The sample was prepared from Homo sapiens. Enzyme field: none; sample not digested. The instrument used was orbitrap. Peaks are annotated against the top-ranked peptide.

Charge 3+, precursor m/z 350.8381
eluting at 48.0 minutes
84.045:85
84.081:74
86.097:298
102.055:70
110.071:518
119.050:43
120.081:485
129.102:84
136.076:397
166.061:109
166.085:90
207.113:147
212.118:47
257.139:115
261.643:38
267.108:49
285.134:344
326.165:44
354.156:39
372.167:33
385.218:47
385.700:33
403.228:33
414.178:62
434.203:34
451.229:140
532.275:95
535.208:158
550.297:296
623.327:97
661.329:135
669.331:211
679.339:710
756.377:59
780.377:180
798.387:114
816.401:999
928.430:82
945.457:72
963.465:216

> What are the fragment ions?
y1 +F: 166.085
y3 +RE: 451.229
y4 +V: 550.297
y5 +E: 679.339
y6 +H: 816.401
y7 +F: 963.465
b3 +SFH: 372.167
b6 +EVR: 756.377
y3-NH3: 434.203
y5-H2O: 661.329
y6-H2O: 798.387
y7-H2O: 945.457
b3-H2O: 354.156
a2: 207.113
internal FH-CO: 257.139
internal HE: 267.108
internal FH: 285.134
internal EVR: 385.218
internal FHE: 414.178
imm. E-H2O: 84.045
imm. E: 102.055
imm. H: 110.071
imm. F: 120.081

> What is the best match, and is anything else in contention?
- SFHEVREF: firm

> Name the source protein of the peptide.
GTP-binding protein Rit1 (RIT1, Q92963), residues 107 to 114.

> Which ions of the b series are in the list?
b3 and b6.